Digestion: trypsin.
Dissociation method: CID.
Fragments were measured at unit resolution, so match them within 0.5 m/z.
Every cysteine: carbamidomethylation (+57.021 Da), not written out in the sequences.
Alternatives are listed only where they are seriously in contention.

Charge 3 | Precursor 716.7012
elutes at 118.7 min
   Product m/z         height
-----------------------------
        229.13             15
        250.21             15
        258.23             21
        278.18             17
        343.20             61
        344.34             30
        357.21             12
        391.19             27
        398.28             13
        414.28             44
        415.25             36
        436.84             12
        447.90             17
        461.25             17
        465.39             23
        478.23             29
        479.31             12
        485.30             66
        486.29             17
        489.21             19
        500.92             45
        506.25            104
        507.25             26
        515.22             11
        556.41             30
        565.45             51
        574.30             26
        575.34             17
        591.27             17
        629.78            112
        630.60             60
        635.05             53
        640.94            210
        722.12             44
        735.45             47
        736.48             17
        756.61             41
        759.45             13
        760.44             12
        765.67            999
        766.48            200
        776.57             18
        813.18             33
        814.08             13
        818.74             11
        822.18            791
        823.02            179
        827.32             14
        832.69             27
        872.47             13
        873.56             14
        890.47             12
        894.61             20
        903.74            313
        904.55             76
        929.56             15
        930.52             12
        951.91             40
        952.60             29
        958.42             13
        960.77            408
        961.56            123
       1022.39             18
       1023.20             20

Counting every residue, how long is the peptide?
The peptide is 20 residues long.

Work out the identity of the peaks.
414.28 [y4], 485.30 [y5 +A], 735.45 [y7 +HI], 465.39 [y9²⁺ +GH], 500.92 [y10²⁺ +A], 565.45 [y11²⁺ +E], 722.12 [y14²⁺ +ALE], 765.67 [y15²⁺ +S], 822.18 [y16²⁺ +L], 903.74 [y17²⁺ +Y], 960.77 [y18²⁺ +N], 640.94 [y18³⁺], 343.20 [b3 +DIN], 506.25 [b4 +Y], 556.41 [y11-H2O²⁺], 894.61 [y17-H2O²⁺], 478.23 [a4], 629.78 [y12²⁺ or b12-H2O²⁺], 486.29 [y5 isotope], 507.25 [b4 isotope], 736.48 [y7 isotope]

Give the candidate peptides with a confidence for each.
DINYLSALEEAGHHIAPAAR
Estimated probability: 0.99